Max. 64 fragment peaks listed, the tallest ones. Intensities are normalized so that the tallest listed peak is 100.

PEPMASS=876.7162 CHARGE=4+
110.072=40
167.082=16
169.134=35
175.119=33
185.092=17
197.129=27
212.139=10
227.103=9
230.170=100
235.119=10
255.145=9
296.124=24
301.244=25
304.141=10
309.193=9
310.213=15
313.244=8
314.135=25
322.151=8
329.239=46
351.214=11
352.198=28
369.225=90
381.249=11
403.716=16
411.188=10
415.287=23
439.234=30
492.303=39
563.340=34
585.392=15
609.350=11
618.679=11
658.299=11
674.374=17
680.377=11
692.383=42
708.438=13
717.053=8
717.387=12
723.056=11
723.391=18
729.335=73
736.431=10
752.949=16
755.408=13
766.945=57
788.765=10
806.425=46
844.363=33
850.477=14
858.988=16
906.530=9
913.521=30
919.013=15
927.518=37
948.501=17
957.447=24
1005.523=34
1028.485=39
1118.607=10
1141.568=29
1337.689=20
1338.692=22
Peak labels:
- y1 +R, 175.119
- y3 +PP, 369.225
- y5 +C(cam)E, 658.299
- y6 +A, 729.335
- y7 +D, 844.363
- y8 +I, 957.447
- y9 +A, 1028.485
- y10 +L, 1141.568
- y12 +PV, 1337.689
- b1 +(tmt)-V, 329.239
- b2 +Y, 492.303
- b3 +A, 563.340
- b4 +E, 692.383
- b5 +N, 806.425
- b7 +AA, 948.501
- b8 +G, 1005.523
- b9 +I, 1118.607
- b11++ +GK(tmt), 766.945
- b13++ +PS, 858.988
- b14++ +H, 927.518
- b14+++, 618.679
- b17+++ +PSE, 723.056
- b18+++ +P, 755.408
- y2-NH3, 255.145
- y3-H2O, 351.214
- y3-NH3, 352.198
- b4-H2O, 674.374
- b13-NH3++, 850.477
- b14-NH3++, 919.013
- a1, 301.244
- int PS-H2O, 167.082
- int PV-CO, 169.134
- int PS, 185.092
- int PV, 197.129
- int EP, 227.103
- int HP, 235.119
- int PSE-H2O, 296.124
- int PSH-H2O, 304.141
- int PVL, 310.213
- int PSE, 314.135
- int PSH, 322.151
- int PVLA, 381.249
- int PSEP, 411.188
- int GK(tmt), 415.287
- int GIGK(tmt), 585.392
- imm(H), 110.072
- cleaved tag, 230.170
- b17+++ isotope, 723.391
- y12 isotope, 1338.692
Potential peptides:
* (tmt)-VYAENAAGIGK(tmt)PSHPSEPVLAIDAC(cam)EPPR: confident
Elemental formula: C149[13C]8H249N39[15N]2O47S | Calculated monoisotopic mass: 3502.8284 Da | Precursor mass error: +2.1 ppm | Share of listed intensity explained: 87% | Bonds covered: 21 of 28 | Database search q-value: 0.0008 | Protein: Titin (Ttn, A2ASS6) | Location: 28533-28561 | Taxon: Mus musculus | Measured neutral mass: 3502.836 Da | Order not fixed by the main ion series: G10-K11, P12-S13, P15-E17, C25-E26

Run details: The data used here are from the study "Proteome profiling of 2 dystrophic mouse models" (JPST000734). Sampled organism(s): Mus musculus. Sample details: strain: C57BL/6 background; material: tibialis anterior muscle; health: mixed: healthy and Duchenne muscular dystrophy models; time: 80 weeks of age; multiplexed genotypes: wild type, mdx, mdx52 (3 mice each); fraction: IEF fraction 72. Proteins were digested with trypsin. Note that the data were acquired on Q Exactive with HCD fragmentation.